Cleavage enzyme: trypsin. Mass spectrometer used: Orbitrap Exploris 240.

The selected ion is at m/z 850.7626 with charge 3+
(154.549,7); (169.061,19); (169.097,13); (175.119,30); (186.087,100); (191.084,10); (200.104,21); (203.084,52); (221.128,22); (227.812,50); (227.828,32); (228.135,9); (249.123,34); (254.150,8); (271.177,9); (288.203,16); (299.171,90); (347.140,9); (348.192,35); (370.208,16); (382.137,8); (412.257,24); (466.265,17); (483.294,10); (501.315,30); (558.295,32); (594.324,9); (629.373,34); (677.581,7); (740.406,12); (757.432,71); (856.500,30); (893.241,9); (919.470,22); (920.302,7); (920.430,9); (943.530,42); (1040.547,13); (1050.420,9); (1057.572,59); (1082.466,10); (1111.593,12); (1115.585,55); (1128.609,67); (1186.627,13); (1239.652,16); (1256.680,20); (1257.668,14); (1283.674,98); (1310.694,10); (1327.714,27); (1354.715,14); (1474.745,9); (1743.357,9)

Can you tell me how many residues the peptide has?
24 amino acid residues.

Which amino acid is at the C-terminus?
R = arginine.

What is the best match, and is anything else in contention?
ANILAQSGSYAM[+15.9949]AQANSVQQNVLR
Estimated confidence: 99%

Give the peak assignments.
175.12 = y1; 288.20 = y2; 501.32 = y4; 629.37 = y5; 757.43 = y6; 856.50 = y7; 943.53 = y8; 1057.57 = y9; 1128.61 = y10; 1256.68 = y11; 1327.71 = y12; 1474.75 = y13; 186.09 = b2; 299.17 = b3; 412.26 = b4; 483.29 = b5; 740.41 = y6-NH3; 1040.55 = y9-NH3; 1111.59 = y10-NH3; 1239.65 = y11-NH3; 169.06 = b2-NH3; 466.27 = b5-NH3; 594.32 = b6-NH3; 271.18 = a3; 200.10 = int(AQ); 228.14 = int(NI); 347.14 = int(M[+15.9949]AQ)

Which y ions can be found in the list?
y1, y2, y4, y5, y6, y7, y8, y9, y10, y11, y12 and y13.

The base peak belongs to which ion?
Peak m/z 186.087 -> b2: the first 2 residues (AN), charge 1+.

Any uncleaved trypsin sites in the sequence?
Count: 0.

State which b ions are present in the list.
b2, b3, b4 and b5.